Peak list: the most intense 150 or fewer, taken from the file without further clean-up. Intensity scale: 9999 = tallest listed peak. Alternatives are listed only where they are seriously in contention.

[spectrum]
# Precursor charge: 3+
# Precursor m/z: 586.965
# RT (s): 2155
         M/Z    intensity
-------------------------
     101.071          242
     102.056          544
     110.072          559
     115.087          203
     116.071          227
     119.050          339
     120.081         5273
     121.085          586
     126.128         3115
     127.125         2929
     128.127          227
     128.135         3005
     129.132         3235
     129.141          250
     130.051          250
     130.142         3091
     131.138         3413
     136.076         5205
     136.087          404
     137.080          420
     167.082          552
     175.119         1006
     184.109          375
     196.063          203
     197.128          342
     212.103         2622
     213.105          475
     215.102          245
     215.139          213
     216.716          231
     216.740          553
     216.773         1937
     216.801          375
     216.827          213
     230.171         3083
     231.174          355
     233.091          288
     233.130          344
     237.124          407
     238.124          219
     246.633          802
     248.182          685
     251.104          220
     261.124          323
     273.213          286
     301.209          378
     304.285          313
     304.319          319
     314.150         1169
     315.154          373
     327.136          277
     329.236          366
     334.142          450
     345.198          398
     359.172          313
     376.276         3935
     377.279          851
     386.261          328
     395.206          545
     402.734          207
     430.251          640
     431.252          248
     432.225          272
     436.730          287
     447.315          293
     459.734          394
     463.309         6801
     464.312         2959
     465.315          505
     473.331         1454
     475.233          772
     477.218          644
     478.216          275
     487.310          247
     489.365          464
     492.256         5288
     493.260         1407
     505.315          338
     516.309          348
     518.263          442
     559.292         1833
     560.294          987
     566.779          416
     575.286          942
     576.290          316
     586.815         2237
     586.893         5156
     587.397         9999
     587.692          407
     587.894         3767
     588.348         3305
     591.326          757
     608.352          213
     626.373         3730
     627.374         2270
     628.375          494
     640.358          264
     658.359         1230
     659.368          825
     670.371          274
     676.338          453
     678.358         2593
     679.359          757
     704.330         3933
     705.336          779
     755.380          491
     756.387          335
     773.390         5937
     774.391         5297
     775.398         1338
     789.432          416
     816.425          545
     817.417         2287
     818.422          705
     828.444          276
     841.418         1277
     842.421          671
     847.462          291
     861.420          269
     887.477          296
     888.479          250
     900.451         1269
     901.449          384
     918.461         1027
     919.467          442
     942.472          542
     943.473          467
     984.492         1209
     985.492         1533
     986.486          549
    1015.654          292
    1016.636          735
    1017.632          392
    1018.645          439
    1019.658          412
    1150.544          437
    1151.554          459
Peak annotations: y_1 +R at 175.119, y_3 +YG at 395.206, y_4 +P at 492.256, y_4++ at 246.633, y_5 +V at 591.326, y_6 +S at 678.358, y_7 +Y at 841.418, y_8 +T at 942.472, b_1 +[TMT6plex]-D at 345.198, b_3 +TE at 575.286, b_4 +E at 704.330, b_5 +L at 817.417, b_6 +T at 918.461, y_4-NH3 at 475.233, b_6-H2O at 900.451, b_8-H2O at 1150.544, a_4 at 676.338, imm(E) at 102.056, imm(Y) at 136.076, intact tag at 230.171, tag reporter at 126.128, tag reporter at 127.125, tag reporter at 128.127, tag reporter at 128.135, tag reporter at 129.132, tag reporter at 129.141, tag reporter at 130.142, tag reporter at 131.138, imm(Y) iso1 at 137.080, intact tag iso1 at 231.174, y_4 iso1 at 493.260, b_3 iso1 at 576.290, y_6 iso1 at 679.359, b_4 iso1 at 705.336, b_5 iso1 at 818.422, y_7 iso1 at 842.421, b_6-H2O iso1 at 901.449, b_6 iso1 at 919.467, y_8 iso1 at 943.473, b_8-H2O iso1 at 1151.554
Putative peptide: [TMT6plex]-DTEELTYSVPYGR
Posterior probability: 0.99
Other contenders: -
Modifications: a TMT 6/10/11-plex tag on the N-terminus | Monoisotopic mass: 1757.8675 Da | Backbone bonds with an ion: 10 of 12 | Neutral mass: 1757.873 Da | Order not shown by the fragments: T2-E3, Y11-G12
Further peaks fit a co-eluting peptide: [TMT6plex]-AEEVDPNFYSK[TMT6plex], charge 3, m/z 586.31; its peaks: y_1 at 376.276, b_2 at 430.251, y_2 at 463.309, b_3 at 559.292, y_3 at 626.373, b_4 at 658.359, b_5 at 773.390, y_5 at 887.477

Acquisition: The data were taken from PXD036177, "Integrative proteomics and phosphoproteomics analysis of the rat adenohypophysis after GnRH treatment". The sample was taken from Rattus norvegicus. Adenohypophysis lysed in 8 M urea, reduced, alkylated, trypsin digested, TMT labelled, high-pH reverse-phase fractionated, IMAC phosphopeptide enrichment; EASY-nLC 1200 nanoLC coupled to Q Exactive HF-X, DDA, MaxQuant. Experimental condition: material: adenohypophysis; multiplexed conditions: negative control and GnRH (gonadorelin) treated. Digestion was done with trypsin. The spectra were recorded with HCD fragmentation.